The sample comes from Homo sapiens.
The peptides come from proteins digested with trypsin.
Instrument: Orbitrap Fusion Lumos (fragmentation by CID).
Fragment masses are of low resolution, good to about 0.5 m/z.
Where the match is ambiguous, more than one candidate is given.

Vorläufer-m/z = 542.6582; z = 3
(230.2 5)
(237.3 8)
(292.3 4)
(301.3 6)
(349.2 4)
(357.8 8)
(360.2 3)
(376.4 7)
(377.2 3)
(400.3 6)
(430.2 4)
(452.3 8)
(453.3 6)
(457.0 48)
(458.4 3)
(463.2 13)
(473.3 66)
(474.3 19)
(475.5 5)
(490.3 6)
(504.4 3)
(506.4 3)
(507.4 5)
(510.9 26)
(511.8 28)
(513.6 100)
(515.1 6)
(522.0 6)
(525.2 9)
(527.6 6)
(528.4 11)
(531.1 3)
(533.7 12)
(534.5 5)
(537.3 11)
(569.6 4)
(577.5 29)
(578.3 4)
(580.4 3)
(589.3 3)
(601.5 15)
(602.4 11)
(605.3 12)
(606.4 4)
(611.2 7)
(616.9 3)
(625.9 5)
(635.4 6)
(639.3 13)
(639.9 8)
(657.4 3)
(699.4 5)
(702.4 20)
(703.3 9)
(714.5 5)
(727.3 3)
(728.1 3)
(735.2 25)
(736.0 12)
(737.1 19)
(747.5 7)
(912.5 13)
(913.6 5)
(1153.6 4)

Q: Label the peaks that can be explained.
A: 376.4 is y1 +K[TMT6plex], 473.3 is y2 +P, 237.3 is y2++, 601.5 is y3 +Q, 301.3 is y3++, 714.5 is y4 +L, 357.8 is y4++, 463.2 is y6++ +PL, 702.4 is b4, 400.3 is b5++ +P, 912.5 is b6 +L, 457.0 is b6++, 513.6 is b7++ +L, 1153.6 is b8 +Q, 577.5 is b8++, 625.9 is b9++ +P, 474.3 is y2 isotope, 703.3 is b4 isotope, 913.6 is b6 isotope

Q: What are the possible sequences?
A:
* [TMT6plex]-SQEQPLLQPK[TMT6plex]	high

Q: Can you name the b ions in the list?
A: b4, b5, b6, b7, b8 and b9.

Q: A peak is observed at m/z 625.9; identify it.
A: The ion at m/z 625.9 is b9++, corresponding to the first 9 residues (SQEQPLLQP), charge 2+.

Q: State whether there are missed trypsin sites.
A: Count: 0.

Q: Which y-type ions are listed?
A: y1, y2, y3, y4 and y6.